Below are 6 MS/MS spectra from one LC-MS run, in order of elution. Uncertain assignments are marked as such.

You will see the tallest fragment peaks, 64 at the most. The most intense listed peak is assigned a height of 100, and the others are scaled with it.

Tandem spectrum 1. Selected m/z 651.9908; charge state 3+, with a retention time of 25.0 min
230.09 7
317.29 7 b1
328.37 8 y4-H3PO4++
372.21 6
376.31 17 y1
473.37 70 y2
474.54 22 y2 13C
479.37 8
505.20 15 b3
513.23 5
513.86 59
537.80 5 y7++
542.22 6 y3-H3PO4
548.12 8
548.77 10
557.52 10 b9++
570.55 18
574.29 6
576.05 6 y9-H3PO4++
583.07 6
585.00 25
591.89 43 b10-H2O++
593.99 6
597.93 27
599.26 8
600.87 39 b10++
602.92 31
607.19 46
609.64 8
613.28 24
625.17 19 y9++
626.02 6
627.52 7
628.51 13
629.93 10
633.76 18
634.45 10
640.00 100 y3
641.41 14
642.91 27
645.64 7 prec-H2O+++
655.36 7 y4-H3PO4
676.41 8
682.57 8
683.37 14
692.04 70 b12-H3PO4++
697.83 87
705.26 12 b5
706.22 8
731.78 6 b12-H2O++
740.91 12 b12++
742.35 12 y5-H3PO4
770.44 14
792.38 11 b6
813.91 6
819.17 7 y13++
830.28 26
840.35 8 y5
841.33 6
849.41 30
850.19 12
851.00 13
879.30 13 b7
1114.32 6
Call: [TMT6plex]-SSTLSSSSM[Oxidation]SLS[Phospho]PK[TMT6plex] as its M+1 isotope - 0.98
Intensity explained: 45%
From protein: T-box transcription factor TBX3 (TBX3, O15119)
Position in protein: 696-709
Species: Homo sapiens
Measured neutral mass: 1952.951 Da (M+1 peak)

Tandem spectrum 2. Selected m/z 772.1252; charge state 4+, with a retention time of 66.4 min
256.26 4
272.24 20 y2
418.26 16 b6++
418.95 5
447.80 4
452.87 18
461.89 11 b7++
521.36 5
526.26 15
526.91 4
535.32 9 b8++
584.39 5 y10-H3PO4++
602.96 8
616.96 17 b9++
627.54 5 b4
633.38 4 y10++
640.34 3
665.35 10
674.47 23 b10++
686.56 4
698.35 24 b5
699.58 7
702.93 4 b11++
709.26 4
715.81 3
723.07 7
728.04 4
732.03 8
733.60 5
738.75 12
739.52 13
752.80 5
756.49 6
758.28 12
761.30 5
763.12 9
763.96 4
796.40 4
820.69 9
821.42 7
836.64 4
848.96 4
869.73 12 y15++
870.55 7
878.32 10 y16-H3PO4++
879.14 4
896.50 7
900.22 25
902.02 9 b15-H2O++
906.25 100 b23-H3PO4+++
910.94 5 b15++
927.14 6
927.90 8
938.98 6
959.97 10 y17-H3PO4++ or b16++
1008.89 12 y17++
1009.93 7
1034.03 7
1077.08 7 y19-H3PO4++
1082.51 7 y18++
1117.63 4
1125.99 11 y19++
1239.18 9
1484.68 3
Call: [TMT6plex]-VINAAHSFYN[Deamidated]GTTTLPIS[Phospho]DEDRTPR - 0.90
Intensity explained: 51%
From protein: GMP synthase [glutamine-hydrolyzing] (GMPS, P49915)
Position in protein: 296-320
Species: Homo sapiens
Measured neutral mass: 3084.472 Da

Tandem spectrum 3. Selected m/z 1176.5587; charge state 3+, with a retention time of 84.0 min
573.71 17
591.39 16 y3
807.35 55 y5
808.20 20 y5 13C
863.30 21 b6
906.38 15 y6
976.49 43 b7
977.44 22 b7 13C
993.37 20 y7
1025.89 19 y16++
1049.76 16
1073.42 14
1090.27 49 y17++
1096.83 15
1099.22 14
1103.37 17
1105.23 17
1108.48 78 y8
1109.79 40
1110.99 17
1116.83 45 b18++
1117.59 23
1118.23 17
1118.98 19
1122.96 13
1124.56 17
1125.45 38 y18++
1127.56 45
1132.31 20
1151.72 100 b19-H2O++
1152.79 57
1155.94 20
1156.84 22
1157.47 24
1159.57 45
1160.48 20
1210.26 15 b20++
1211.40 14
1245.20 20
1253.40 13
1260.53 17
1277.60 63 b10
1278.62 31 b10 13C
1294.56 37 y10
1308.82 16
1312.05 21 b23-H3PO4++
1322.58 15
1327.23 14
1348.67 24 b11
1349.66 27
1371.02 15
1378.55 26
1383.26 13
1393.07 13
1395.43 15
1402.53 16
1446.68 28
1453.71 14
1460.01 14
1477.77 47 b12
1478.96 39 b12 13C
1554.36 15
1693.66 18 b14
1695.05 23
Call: [TMT6plex]-LFSGTQISTIAESEDS[Phospho]QESVDSVTDSQK[TMT6plex] as its M+1 isotope - 0.60; alternatively [TMT6plex]-LFSGTQISTIAES[Phospho]EDSQESVDSVTDSQK[TMT6plex] as its M+1 isotope - 0.25
Measured neutral mass: 3526.654 Da (M+1 peak)

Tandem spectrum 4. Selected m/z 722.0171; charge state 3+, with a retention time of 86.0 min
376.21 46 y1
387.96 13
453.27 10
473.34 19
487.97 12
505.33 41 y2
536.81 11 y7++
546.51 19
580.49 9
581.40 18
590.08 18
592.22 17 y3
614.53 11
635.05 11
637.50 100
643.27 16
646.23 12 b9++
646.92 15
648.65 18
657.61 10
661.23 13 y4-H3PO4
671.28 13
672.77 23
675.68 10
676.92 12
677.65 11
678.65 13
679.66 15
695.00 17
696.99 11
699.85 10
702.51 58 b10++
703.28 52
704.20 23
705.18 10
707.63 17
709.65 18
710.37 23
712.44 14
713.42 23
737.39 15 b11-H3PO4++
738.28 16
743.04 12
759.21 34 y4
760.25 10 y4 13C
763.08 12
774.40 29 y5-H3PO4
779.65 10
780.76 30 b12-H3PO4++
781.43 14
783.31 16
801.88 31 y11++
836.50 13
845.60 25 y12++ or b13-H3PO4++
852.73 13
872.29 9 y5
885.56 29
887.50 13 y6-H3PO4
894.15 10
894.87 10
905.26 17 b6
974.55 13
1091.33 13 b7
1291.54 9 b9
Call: [TMT6plex]-MISDDNWSLLS[Phospho]SEK[TMT6plex] as its M+1 isotope - 0.85; alternatively [TMT6plex]-MISDDNWSLLSS[Phospho]EK[TMT6plex] as its M+1 isotope - 0.10
Intensity explained: 36%
From protein: CASP8-associated protein 2 (CASP8AP2, Q9UKL3)
Position in protein: 1373-1386
Species: Homo sapiens
Measured neutral mass: 2163.029 Da (M+1 peak)

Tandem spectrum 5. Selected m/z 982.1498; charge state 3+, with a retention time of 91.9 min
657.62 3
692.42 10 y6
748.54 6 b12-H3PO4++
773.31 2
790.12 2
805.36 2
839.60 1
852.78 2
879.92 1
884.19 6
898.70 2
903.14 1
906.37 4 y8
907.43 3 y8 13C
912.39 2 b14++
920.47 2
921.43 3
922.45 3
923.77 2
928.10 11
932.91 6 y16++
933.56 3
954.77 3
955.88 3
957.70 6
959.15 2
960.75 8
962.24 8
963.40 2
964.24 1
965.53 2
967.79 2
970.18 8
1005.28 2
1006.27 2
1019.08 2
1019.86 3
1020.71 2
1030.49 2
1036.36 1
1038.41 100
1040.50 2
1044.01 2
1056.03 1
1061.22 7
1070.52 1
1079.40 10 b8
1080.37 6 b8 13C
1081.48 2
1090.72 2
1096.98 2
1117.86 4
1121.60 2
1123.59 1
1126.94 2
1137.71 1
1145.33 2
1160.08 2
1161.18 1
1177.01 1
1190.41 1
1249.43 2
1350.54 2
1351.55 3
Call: [TMT6plex]-SGLFTNTEPHS[Phospho]ITEDVTISAVM[Oxidation]LR as its M+1 isotope - 0.70; alternatively [TMT6plex]-SGLFTNTEPHSIT[Phospho]EDVTISAVM[Oxidation]LR as its M+1 isotope - 0.10
Measured neutral mass: 2943.428 Da (M+1 peak)

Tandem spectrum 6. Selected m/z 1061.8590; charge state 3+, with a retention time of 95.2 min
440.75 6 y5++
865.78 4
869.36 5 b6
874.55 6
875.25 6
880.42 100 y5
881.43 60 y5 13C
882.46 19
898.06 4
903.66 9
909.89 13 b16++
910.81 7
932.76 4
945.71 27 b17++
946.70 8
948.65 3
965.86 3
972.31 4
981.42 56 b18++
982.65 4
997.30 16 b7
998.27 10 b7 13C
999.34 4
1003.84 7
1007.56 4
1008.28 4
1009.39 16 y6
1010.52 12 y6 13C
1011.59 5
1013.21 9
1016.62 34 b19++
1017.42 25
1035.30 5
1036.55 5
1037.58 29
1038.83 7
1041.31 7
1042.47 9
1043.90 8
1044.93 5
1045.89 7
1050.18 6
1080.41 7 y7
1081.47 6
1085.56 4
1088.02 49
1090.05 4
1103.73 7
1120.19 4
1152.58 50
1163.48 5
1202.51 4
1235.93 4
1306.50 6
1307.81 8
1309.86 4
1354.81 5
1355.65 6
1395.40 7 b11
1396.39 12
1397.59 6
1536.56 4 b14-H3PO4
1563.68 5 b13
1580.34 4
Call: [TMT6plex]-C[Carbamidomethyl]GT[Phospho]LGAQPDGEPAALAAAAAAEPPFYK[TMT6plex] as its M+1 isotope - 0.65; alternatively [TMT6plex]-C[Carbamidomethyl]GT[Phospho]LGAQ[Deamidated]PDGEPAALAAAAAAEPPFYK[TMT6plex] - 0.25
From protein: Insulin receptor substrate 4 (IRS4, O14654)
Position in protein: 206-232
Species: Homo sapiens
Measured neutral mass: 3182.555 Da (M+1 peak)

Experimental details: organism=Homo sapiens. Proteolysis: trypsin. The instrument in this experiment was Orbitrap Fusion Lumos; ions were fragmented by CID. Low-resolution MS/MS; allow 0.5 m/z on fragment masses.